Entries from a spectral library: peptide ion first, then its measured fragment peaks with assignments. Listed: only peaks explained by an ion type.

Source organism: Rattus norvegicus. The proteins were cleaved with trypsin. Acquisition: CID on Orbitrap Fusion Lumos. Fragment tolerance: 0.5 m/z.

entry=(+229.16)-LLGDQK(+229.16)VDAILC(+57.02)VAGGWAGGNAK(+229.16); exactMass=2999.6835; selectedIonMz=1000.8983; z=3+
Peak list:
618.29  16.5 y4
628.38  27.2 b4
664.51  85.8 b8(2+)
675.48  40.8 y5
700.00  18.3 b9(2+)
746.47  35.2 y6
756.57  40.2 b10(2+) or b5
893.22  57.2 b12(2+)
932.51  20.1 y7
978.19  100.0 b14(2+)
989.37  42.8 y8
1035.29  40.5 b16(2+)
1046.62  78.7 y9
1047.63  19.9 y9 M+1
1117.62  43.0 y10
1128.24  48.7 b17(2+)
1163.90  89.9 b18(2+)
1187.14  15.4 y19(2+)
1192.46  21.9 b19(2+)
1277.74  18.6 b21(2+)
1313.21  15.2 b22(2+)
1330.01  14.4 y22(2+)
1673.94  15.3 y15
Confidence in the match: 0.99

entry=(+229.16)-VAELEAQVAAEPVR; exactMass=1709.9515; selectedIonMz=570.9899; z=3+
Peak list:
354.23  4.0 y3-17
371.22  23.7 y3
421.86  19.6 b6(2+)
485.76  23.4 b7(2+)
500.33  14.5 y4
526.37  11.5 b8-18(2+) or y10-18(2+)
535.42  100.0 y10(2+) or b8(2+)
562.11  31.1 b9-18(2+)
606.48  26.6 b10(2+)
642.35  39.0 y6 or b4
670.97  16.1 b11(2+)
741.38  7.0 y7
771.44  7.8 b5
772.29  3.1 b5 M+1
970.55  6.8 b7
Confidence in the match: 0.99

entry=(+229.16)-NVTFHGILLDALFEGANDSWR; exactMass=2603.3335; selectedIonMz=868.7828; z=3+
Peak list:
499.78  13.4 b7(2+)
670.33  34.4 b10(2+)
677.23  29.5 y5
705.81  77.6 b11(2+)
748.37  23.0 y6
749.40  12.4 y6 M+1
762.40  100.0 b12(2+)
800.49  14.1 a5
805.39  57.7 y7
806.43  12.9 y7 M+1
836.03  55.9 b13(2+)
900.53  96.8 b14(2+)
934.41  52.3 y8
964.63  57.9 b16(2+)
1021.72  28.8 b17(2+)
1081.49  59.5 y9
Confidence in the match: 0.99

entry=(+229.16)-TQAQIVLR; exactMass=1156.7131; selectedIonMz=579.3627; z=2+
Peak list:
175.13  13.3 y1
271.22  12.8 y2-17
288.27  3.3 y2
303.17  3.5 a1
331.25  15.6 b1
370.28  4.0 y3-17
387.27  10.2 y3
459.28  19.9 b2
500.37  10.9 y4
501.33  3.8 y4 M+1
530.35  15.4 b3
570.45  100.0 precursor-18(2+)
628.27  8.5 y5
658.37  60.5 b4
699.50  22.7 y6
771.44  85.7 b5
827.47  43.3 y7
828.33  4.1 y7 M+1
852.44  5.7 b6-18
870.52  99.5 b6
955.59  7.1 a7
983.61  68.5 b7
984.41  3.2 b7 M+1
Confidence in the match: 0.99